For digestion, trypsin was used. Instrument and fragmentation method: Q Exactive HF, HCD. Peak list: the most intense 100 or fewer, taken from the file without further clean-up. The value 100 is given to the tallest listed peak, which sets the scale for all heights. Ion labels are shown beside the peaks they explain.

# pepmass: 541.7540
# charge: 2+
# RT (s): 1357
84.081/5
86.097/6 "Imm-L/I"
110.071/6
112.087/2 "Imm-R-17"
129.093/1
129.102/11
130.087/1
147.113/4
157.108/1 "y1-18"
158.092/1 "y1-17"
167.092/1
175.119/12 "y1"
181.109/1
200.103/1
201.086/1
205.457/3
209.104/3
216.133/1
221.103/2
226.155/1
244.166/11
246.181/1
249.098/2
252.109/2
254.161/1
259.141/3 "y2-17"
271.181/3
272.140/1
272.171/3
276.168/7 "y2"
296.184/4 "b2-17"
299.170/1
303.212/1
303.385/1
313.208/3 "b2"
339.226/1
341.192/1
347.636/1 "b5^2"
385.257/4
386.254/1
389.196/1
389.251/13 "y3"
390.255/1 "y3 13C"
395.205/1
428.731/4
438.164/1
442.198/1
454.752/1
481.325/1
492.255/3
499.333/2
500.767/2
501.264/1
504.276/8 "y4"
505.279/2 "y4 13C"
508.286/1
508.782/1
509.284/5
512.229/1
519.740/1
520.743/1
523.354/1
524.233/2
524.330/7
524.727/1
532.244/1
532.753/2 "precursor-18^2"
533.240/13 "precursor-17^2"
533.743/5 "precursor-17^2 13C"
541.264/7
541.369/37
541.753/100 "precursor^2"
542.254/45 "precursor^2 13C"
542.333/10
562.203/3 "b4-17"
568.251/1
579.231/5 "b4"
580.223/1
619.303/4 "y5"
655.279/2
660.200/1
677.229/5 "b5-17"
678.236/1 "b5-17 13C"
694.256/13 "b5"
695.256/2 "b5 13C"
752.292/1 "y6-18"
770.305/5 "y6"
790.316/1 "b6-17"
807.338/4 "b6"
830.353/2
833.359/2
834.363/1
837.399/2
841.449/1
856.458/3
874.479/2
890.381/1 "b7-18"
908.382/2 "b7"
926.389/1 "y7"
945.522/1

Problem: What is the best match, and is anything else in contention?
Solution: RRC[+47.9847]DDLTR
How sure: highly likely, 90%